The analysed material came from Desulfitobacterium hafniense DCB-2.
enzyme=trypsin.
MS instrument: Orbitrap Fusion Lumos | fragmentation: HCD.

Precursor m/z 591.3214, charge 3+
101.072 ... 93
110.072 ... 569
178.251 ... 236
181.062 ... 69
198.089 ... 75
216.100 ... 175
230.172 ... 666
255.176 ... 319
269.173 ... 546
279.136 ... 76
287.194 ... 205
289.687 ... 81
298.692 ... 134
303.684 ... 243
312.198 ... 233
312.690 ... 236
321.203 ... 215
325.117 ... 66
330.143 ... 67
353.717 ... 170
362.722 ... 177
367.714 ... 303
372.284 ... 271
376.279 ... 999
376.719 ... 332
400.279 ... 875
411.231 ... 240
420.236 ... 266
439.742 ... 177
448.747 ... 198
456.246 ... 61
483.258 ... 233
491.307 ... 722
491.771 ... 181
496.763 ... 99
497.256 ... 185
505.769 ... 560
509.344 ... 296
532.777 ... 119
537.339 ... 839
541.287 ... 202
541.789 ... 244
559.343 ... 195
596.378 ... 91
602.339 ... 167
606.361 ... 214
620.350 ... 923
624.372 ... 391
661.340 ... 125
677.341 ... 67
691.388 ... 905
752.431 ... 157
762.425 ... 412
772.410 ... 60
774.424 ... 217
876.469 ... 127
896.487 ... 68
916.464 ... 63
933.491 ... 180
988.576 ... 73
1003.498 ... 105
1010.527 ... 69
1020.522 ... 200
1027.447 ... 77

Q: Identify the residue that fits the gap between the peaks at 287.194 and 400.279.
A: A gap of 113.085 fits leucine or isoleucine (L/I), residue mass 113.084.

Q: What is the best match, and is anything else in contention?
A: {"[+229.1629]-GLHSQSGNAAEDK[+229.1629]": 0.99}

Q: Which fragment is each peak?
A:
mz,ion
101.072,immonium Q
110.072,immonium H
198.089,int. SQ-H2O
216.100,int. SQ
230.172,tag ion
269.173,b3++
287.194,b1
303.684,b4-H2O++
312.690,b4++
330.143,int. SGNA
367.714,b5-H2O++
372.284,a2
376.279,y1
376.719,b5++
400.279,b2
411.231,b6-H2O++
420.236,b6++
439.742,b7-H2O++
448.747,b7++
491.307,y2
496.763,b8-H2O++
497.256,b8-NH3++
505.769,b8++
509.344,a3
532.777,b9-NH3++
537.339,b3
541.287,b9++
541.789,b9++ iso1
596.378,a4
602.339,y3-H2O
606.361,b4-H2O
620.350,y3
624.372,b4
691.388,y4
752.431,b5
762.425,y5
876.469,y6
896.487,b7
916.464,y7-NH3
933.491,y7
1003.498,y8-NH3
1010.527,b8
1020.522,y8

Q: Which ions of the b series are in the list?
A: b1, b2, b3, b4, b5, b6, b7, b8 and b9.